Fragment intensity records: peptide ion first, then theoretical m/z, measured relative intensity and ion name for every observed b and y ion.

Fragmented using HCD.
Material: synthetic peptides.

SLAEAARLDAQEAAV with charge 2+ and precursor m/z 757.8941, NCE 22
1397.702=1.0 <b(14)>|1326.665=6.1 <b(13)>|1314.665=0.7 <y(13)>|1255.628=6.9 <b(12)>|1243.628=0.9 <y(12)>
1126.585=12.1 <b(11)>|1114.585=1.3 <y(11)>|1043.548=1.7 <y(10)>|998.527=9.6 <b(10)>|972.511=1.7 <y(9)>
927.489=9.2 <b(9)>|816.410=1.1 <y(8)>|812.462=5.5 <b(8)>|703.326=0.7 <y(7)>|699.355=57.9 <b(14)^2>
663.836=100.0 <b(13)^2>|657.836=1.1 <y(13)^2>|628.318=94.2 <b(12)^2>|588.299=2.3 <y(6)>|563.796=16.9 <b(11)^2>
543.277=2.3 <b(6)>|517.262=4.0 <y(5)>|499.767=1.3 <b(10)^2>|472.240=3.4 <b(5)>|464.248=0.5 <b(9)^2>
401.203=3.3 <b(4)>|389.203=6.0 <y(4)>|272.160=3.1 <b(3)>|260.160=6.0 <y(3)>|201.123=4.2 <b(2)>
189.123=10.8 <y(2)>|118.086=1.7 <y(1)>

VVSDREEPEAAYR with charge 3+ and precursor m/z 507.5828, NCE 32
1041.485=0.3 <b(9)>|964.437=1.5 <y(8)>|835.394=1.2 <y(7)>|815.389=4.3 <b(7)>|711.336=27.6 <y(12)^2>
706.352=8.7 <y(6)>|686.347=0.4 <b(6)>|661.802=100.0 <y(11)^2>|618.286=2.7 <y(10)^2>|609.299=2.9 <y(5)>
592.283=0.1 <b(11)^2>|560.773=8.6 <y(9)^2>|557.304=0.2 <b(5)>|480.257=7.4 <y(4)>|409.219=1.9 <y(3)>
353.680=3.2 <y(6)^2>|338.182=1.0 <y(2)>|286.176=0.2 <b(3)>|199.144=6.2 <b(2)>|175.119=3.1 <y(1)>

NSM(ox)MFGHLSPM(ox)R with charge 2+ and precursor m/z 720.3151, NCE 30
1021.423=21.2 <b(9)>|960.472=55.8 <y(8)>|821.307=18.8 <b(7)>|813.404=100.0 <y(7)>|756.382=24.6 <y(6)>
619.323=25.6 <y(5)>|506.239=93.2 <y(4)>|419.207=69.8 <y(3)>|349.118=79.4 <b(3)>|202.082=17.1 <b(2)>
175.119=45.3 <y(1)>

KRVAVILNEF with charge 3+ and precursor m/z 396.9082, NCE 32
894.588=18.8 <b(8)>|780.545=25.7 <b(7)>|667.461=79.6 <b(6)>|554.377=67.8 <b(5)>|455.309=14.3 <b(4)>
447.798=8.2 <b(8)^2>|334.234=19.6 <b(6)^2>|277.692=6.9 <b(5)^2>|166.086=100.0 <y(1)>

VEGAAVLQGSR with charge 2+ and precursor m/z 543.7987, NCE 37
987.522=17.7 <y(10)>|858.479=100.0 <y(9)>|801.458=10.4 <y(8)>|730.421=42.8 <y(7)>|659.383=34.5 <y(6)>
640.366=0.2 <b(7)>|560.315=50.4 <y(5)>|527.282=0.8 <b(6)>|447.231=19.7 <y(4)>|428.214=5.3 <b(5)>
357.177=4.1 <b(4)>|319.172=13.4 <y(3)>|286.140=28.6 <b(3)>|280.661=0.8 <y(5)^2>|262.151=2.1 <y(2)>
229.118=34.6 <b(2)>|175.119=8.5 <y(1)>

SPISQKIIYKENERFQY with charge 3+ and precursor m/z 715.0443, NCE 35
1630.859=6.1 <y(12)>|1502.764=21.1 <y(11)>|1389.680=49.1 <y(10)>|1276.596=69.7 <y(9)>|1113.532=62.5 <y(8)>
1030.593=6.2 <b(9)>|985.437=100.0 <y(7)>|980.020=24.0 <y(15)^2>|923.478=45.4 <y(14)^2>|879.962=10.8 <y(13)^2>
867.530=10.1 <b(8)>|856.395=63.0 <y(6)>|815.933=21.9 <y(12)^2>|754.446=21.3 <b(7)>|751.886=9.8 <y(11)^2>
742.352=15.1 <y(5)>|695.344=4.6 <y(10)^2>|641.362=19.7 <b(6)>|638.801=10.7 <y(9)^2>|613.309=25.1 <y(4)>
557.270=17.6 <y(8)^2>|513.267=10.5 <b(5)>|385.208=8.1 <b(4)>|298.176=24.0 <b(3)>|185.092=77.2 <b(2)>
182.081=26.7 <y(1)>

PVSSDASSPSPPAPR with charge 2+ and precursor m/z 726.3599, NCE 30
1354.660=10.6 <y(14)>|1255.591=100.0 <y(13)>|1180.548=4.9 <b(13)>|1168.559=20.5 <y(12)>|1081.527=15.3 <y(11)>
966.500=30.8 <y(10)>|915.405=7.1 <b(10)>|895.463=48.2 <y(9)>|808.431=39.7 <y(8)>|731.321=10.3 <b(8)>
721.399=85.0 <y(7)>|677.833=1.9 <y(14)^2>|644.289=10.7 <b(7)>|628.299=4.0 <y(13)^2>|624.346=3.2 <y(6)>
557.257=13.1 <b(6)>|537.314=38.4 <y(5)>|486.219=26.7 <b(5)>|440.262=4.2 <y(4)>|371.193=4.9 <b(4)>
343.209=2.7 <y(3)>|284.160=27.1 <b(3)>|272.172=16.6 <y(2)>|197.128=50.8 <b(2)>|175.119=3.3 <y(1)>

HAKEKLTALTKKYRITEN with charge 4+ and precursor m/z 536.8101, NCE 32
1152.637=4.6 <y(9)>|1051.589=6.8 <y(8)>|992.589=3.9 <b(9)>|923.495=25.4 <y(7)>|904.517=3.6 <y(15)^2>
839.996=5.4 <y(14)^2>|795.400=50.3 <y(6)>|775.949=38.6 <y(13)^2>|719.407=92.1 <y(12)^2>|707.420=5.8 <b(6)>
671.393=70.6 <b(17)^3>|669.725=31.5 <y(17)^3>|668.883=34.2 <y(11)^2>|646.046=13.1 <y(16)^3>|633.364=15.6 <y(10)^2>
632.336=10.7 <y(5)>|628.379=13.3 <b(16)^3>|611.369=17.4 <b(11)^2>|603.347=3.9 <y(15)^3>|594.336=17.4 <b(5)>
576.822=15.4 <y(9)^2>|560.333=3.8 <y(14)^3>|557.002=12.0 <b(14)^3>|547.322=27.4 <b(10)^2>|526.298=14.6 <y(8)^2>
504.968=7.2 <b(13)^3>|496.798=51.3 <b(9)^2>|479.940=3.3 <y(12)^3>|466.241=8.9 <b(4)>|462.251=26.2 <y(7)^2>
450.614=28.1 <b(12)^3>|440.256=21.9 <b(8)^2>|407.915=2.7 <b(11)^3>|404.737=29.2 <b(7)^2>|363.151=3.5 <y(3)>
354.214=100.0 <b(6)^2>|337.198=10.5 <b(3)>|297.672=82.8 <b(5)^2>|262.103=3.7 <y(2)>|209.103=51.0 <b(2)>
133.061=79.3 <y(1)>

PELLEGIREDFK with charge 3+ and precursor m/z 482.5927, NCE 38
1106.584=27.7 <y(9)>|993.500=51.7 <y(8)>|864.457=43.8 <y(7)>|694.352=8.4 <y(5)>|610.338=9.7 <y(10)^2>
553.796=14.7 <y(9)^2>|497.254=11.7 <y(8)^2>|409.208=8.2 <y(3)>|340.187=35.4 <b(3)>|294.181=100.0 <y(2)>
227.103=98.8 <b(2)>|147.113=75.8 <y(1)>

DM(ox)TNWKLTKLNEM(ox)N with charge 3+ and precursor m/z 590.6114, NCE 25
978.492=16.1 <y(8)>|865.408=19.3 <y(7)>|819.387=42.1 <b(13)^2>|764.361=9.4 <y(6)>|754.382=99.4 <y(12)^2>
745.869=96.6 <b(12)^2>|703.858=24.1 <y(11)^2>|664.240=15.1 <b(5)>|646.837=42.2 <y(10)^2>|624.326=12.9 <b(10)^2>
396.671=9.7 <b(6)^2>|364.117=9.1 <b(3)>|280.096=13.7 <y(2)>|263.070=50.9 <b(2)>|133.061=100.0 <y(1)>

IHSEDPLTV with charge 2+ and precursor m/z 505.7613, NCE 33
893.436=3.8 <b(8)>|792.389=42.7 <b(7)>|679.305=60.7 <b(6)>|582.252=100.0 <b(5)>|467.225=8.5 <b(4)>
449.219=3.6 <y(8)^2>|447.222=3.3 <b(8)^2>|429.271=1.0 <y(4)>|340.156=11.7 <b(6)^2>|338.182=9.2 <b(3)>
291.630=3.7 <b(5)^2>|251.150=49.2 <b(2)>|219.134=84.0 <y(2)>|118.086=25.8 <y(1)>|110.071=9.3 <imm H>